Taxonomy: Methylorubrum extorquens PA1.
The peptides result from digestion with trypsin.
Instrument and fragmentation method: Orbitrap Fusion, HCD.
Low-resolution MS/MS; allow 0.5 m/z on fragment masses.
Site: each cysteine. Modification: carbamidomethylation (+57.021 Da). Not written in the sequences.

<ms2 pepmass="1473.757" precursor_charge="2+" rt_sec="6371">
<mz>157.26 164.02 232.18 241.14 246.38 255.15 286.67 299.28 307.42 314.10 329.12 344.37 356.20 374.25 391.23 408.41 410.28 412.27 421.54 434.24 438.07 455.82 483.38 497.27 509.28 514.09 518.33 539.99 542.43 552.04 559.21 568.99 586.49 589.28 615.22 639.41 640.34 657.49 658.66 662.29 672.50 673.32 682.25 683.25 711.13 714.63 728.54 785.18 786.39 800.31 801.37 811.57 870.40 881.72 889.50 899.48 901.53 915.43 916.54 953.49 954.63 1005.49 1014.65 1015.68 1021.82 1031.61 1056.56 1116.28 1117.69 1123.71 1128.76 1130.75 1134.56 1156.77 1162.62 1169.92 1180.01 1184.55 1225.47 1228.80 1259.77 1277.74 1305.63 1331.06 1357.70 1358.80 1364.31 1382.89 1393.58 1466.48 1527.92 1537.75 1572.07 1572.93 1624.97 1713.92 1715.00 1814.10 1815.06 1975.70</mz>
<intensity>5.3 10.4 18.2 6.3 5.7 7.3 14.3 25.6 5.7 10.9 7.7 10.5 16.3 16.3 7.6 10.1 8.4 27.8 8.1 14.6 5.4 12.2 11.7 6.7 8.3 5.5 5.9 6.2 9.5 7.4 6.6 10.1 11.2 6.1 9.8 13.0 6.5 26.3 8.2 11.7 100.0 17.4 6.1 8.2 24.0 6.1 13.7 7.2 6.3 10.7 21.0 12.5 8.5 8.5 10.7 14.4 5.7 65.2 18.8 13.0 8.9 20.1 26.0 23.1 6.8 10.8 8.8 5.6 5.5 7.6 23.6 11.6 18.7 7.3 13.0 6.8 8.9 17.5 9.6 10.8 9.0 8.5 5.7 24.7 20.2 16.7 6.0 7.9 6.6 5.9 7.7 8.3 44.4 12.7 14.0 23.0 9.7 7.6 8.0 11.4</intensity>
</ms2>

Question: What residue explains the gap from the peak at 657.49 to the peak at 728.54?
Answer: The gap comes to 71.05. The residue that fits is alanine (A), residue mass 71.04.

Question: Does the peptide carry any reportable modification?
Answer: Modifications to report: none.

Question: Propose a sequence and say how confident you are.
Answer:
* ALTGSQVAGDAYVAATLETLVNEPETLGR - 99%

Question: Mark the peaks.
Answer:
y2: 232.18
b5-H2O: 412.27
b7-H2O: 639.41
b7: 657.49
b7 13C: 658.66
y6: 672.50
y6 13C: 673.32
b8: 728.54
y7: 801.37
y8: 915.43
y8 13C: 916.54
b11-H2O: 953.49
y9: 1014.65
b12-NH3: 1117.69
b12: 1134.56
y11: 1228.80
y12: 1357.70
y12 13C: 1358.80
y14: 1572.07
y14 13C: 1572.93
y15-H2O: 1624.97
y16: 1713.92
y16 13C: 1715.00

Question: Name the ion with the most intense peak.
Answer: At m/z 672.50: y6, corresponding to the last 6 residues (PETLGR), charge 1+.